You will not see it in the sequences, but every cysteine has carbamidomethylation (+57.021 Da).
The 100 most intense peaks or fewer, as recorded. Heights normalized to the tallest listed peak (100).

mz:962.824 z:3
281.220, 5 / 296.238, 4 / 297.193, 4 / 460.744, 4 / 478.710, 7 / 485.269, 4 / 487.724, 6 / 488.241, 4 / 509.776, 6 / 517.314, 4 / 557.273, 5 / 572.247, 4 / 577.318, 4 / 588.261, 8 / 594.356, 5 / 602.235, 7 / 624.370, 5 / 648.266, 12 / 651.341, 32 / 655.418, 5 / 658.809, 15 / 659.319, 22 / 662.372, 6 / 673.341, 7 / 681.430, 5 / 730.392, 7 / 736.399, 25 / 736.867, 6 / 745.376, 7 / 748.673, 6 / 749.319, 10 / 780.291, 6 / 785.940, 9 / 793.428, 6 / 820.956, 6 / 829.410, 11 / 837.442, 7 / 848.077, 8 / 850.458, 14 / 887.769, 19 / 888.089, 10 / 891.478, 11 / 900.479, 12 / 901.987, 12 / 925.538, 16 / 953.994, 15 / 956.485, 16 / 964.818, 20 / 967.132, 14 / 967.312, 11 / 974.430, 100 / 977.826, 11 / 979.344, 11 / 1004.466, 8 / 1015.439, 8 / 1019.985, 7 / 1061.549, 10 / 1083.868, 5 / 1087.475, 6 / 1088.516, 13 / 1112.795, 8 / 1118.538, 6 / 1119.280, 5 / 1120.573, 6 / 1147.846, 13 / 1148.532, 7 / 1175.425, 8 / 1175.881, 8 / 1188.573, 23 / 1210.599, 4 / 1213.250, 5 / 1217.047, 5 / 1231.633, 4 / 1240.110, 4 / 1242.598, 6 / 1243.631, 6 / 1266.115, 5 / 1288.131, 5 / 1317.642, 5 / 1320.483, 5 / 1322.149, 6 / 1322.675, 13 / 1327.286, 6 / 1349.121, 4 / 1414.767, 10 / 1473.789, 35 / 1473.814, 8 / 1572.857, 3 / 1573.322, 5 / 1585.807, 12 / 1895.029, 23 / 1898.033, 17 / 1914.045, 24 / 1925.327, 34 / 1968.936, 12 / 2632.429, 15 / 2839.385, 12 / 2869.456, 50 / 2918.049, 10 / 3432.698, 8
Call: ILPEKEEFPFALGVQTLPQTCDEPK
Estimated probability: 0.90
Modifications: only the fixed ones; Matched intensity: 30%
Matched peaks:
m/z 488.24: y4
m/z 648.27: y5
m/z 749.32: y6
m/z 974.43: y8
m/z 487.72: y8++
m/z 1188.57: y10
m/z 658.81: y11++
m/z 736.87: y13++
m/z 1585.81: y14
m/z 651.34: b11++
m/z 1414.77: b12
m/z 736.40: b13++
m/z 785.94: b14++
m/z 900.48: b16++
m/z 1322.15: b23++
m/z 478.71: y8-H2O++
m/z 891.48: b16-H2O++
m/z 1895.03: b17-H2O
m/z 296.24: a3

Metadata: Sample: Homo sapiens. The peptides come from proteins digested with trypsin. The instrument was timsTOF Pro. Note that fragments of known charge are reported as if singly charged.